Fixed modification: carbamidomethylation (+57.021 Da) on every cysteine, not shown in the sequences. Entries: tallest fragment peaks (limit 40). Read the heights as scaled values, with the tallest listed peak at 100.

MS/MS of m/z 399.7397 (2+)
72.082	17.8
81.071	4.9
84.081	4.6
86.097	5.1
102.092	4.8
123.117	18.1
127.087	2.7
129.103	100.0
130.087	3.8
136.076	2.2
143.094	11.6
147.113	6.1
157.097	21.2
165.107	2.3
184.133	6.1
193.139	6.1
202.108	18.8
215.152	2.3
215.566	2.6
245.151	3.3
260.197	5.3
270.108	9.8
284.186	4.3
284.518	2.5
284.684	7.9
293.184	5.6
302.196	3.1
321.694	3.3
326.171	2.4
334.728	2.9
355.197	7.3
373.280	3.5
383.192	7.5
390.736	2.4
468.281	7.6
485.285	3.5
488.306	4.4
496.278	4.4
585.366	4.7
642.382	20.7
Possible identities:
#1 GVGPDLLK - 99%
Mods: none
Elemental formula: C36H63N9O11
Precursor mass error: +0.2 ppm
Matched intensity: 64%
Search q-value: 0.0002
Taxon: Ectocarpus siliculosus
Measured neutral mass: 797.465 Da
Identified fragments: y1+ at 147.113; y2+ at 260.197; y3+ at 373.280; y4+ at 488.306; y5+ at 585.366; y5++ at 293.184; y6+ at 642.382; y6++ at 321.694; b2+ at 157.097; y1-NH3+ at 130.087; a2+ at 129.103; precursor-H2O++ at 390.736; int. GPD at 270.108; int. PDL at 326.171; int. GPDL at 383.192; Imm-V at 72.082; Imm-K-NH3 at 84.081; Imm-L/I at 86.097

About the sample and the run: The sample was prepared from Ectocarpus siliculosus. Sample details: strain: Ec32; material: histones from isolated nuclei; extract: acid-extracted histones, SDS-PAGE gel band, protease digest. Enzymatic digestion was performed using trypsin. Recorded with HCD fragmentation (instrument: Q Exactive HF-X).